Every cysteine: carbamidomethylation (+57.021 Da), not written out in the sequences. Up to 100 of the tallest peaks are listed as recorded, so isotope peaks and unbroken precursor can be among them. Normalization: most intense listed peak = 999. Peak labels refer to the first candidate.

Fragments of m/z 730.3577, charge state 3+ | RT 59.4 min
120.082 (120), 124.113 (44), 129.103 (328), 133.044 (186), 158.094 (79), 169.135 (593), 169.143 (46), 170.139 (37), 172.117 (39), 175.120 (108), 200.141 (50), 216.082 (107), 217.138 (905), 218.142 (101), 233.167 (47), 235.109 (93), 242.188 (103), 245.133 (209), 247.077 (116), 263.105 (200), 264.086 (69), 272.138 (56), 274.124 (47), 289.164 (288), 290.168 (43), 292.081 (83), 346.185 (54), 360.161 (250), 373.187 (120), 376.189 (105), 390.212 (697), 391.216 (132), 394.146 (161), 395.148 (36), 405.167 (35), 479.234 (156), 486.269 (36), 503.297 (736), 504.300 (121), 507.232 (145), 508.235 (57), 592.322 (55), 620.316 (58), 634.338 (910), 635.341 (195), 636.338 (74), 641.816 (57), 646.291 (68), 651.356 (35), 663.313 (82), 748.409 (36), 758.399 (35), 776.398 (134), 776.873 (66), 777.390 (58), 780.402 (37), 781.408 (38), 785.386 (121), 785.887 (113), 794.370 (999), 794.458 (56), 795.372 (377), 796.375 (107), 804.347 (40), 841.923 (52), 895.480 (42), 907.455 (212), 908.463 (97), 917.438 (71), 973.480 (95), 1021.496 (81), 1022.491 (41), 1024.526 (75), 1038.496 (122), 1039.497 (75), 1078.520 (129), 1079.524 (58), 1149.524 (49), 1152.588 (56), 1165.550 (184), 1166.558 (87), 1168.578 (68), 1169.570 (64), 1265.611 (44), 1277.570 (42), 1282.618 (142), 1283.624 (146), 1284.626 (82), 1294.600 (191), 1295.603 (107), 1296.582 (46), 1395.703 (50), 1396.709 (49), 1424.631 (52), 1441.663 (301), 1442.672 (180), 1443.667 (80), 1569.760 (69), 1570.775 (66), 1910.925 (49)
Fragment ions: 175.120 = y1+ +R, 289.164 = y3+ +GG, 390.212 = y4+ +T, 503.297 = y5+ +I, 634.338 = y6+ +M, 794.370 = y7+ +C, 907.455 = y8+ +L, 1021.496 = y9+ +N, 1078.520 = y10+ +G, 1165.550 = y11+ +S, 1294.600 = y12+ +E, 1441.663 = y13+ +F, 1569.760 = y14+ +K, 785.386 = y14++, 841.923 = y15++ +I, 1038.496 = y18++ +MDF, 245.133 = b2+ +IM, 360.161 = b3+ +D, 507.232 = b4+ +F, 620.316 = b5+ +I, 748.409 = b6+ +K, 895.480 = b7+ +F, 1024.526 = b8+ +E, 1168.578 = b10+ +SG, 1282.618 = b11+ +N, 641.816 = b11++, 1395.703 = b12+ +L, 158.094 = y1-NH3+, 272.138 = y3-NH3+, 373.187 = y4-NH3+, 486.269 = y5-NH3+, 1277.570 = y12-NH3+, 1424.631 = y13-NH3+, 776.873 = y14-NH3++, 217.138 = a2+, 479.234 = a4+, 592.322 = a5+, 235.109 = int DF-CO, 242.188 = int IK, 247.077 = int MD, 263.105 = int DF, 264.086 = int CM-CO, 274.124 = int LC, 292.081 = int CM, 346.185 = int MIT, 376.189 = int DFI, 394.146 = int MDF, 405.167 = int LCM, 120.082 = imm(F), 133.044 = imm(C(cam)), 218.142 = a2+ isotope, 290.168 = y3+ isotope, 391.216 = y4+ isotope, 395.148 = int MDF isotope, 504.300 = y5+ isotope, 508.235 = b4+ isotope, 635.341 = y6+ isotope, 636.338 = y6+ 2nd isotope, 785.887 = y14++ isotope, 795.372 = y7+ isotope, 796.375 = y7+ 2nd isotope, 908.463 = y8+ isotope, 1022.491 = y9+ isotope, 1079.524 = y10+ isotope, 1166.558 = y11+ isotope, 1283.624 = b11+ isotope, 1284.626 = b11+ 2nd isotope, 1295.603 = y12+ isotope, 1396.709 = b12+ isotope, 1442.672 = y13+ isotope, 1443.667 = y13+ 2nd isotope, 1570.775 = y14+ isotope
Best match: IMDFIKFESGNLCMITGGR (secure, 99%)
Formula: C95H153N25O28S3; Mass error: +1.5 ppm; Observed mass: 2188.051 Da; Residues whose order the peaks leave open: none

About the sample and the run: Source organism: Trichoplusia ni. Sample details: strain: High Five cells; material: purified recombinant human UBR4/KCMF1/CALM1 complex with copurified insect proteins; extract: HisTrap affinity and size-exclusion purification. The digesting enzyme was trypsin. Instrument used: Orbitrap Exploris 480. Fragmentation used: HCD.